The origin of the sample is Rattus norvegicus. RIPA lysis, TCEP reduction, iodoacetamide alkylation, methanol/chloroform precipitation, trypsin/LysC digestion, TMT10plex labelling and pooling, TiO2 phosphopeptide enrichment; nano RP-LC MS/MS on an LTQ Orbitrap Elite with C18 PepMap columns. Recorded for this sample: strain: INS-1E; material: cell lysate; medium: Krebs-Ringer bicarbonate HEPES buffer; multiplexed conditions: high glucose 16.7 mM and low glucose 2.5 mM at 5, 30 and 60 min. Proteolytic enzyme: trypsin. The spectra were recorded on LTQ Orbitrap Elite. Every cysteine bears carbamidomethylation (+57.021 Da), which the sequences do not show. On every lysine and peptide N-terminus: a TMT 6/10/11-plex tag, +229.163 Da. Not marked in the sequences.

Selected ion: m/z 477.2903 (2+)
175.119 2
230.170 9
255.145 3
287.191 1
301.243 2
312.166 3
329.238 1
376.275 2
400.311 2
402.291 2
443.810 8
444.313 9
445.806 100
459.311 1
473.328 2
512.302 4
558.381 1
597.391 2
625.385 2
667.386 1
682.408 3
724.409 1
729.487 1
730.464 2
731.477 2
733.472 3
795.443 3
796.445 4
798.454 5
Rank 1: GPAGLGPR
Match probability: 90%
Other contenders: none close
Theoretical neutral mass: 952.5657 Da | Mass error: +0.4 ppm | Matched intensity: 17% | Cleavages seen: 5 of 7 | Protein match: RCG36786, isoform CRA_b (rCG_36786, A6JS92) | Position in protein: 69-76 | Organism: Rattus norvegicus
What each peak is:
175.119: y1
230.170: whole tag
255.145: y2-17
287.191: b1
312.166: y3-17
512.302: b4
597.391: a5
625.385: b5
667.386: y7
682.408: b6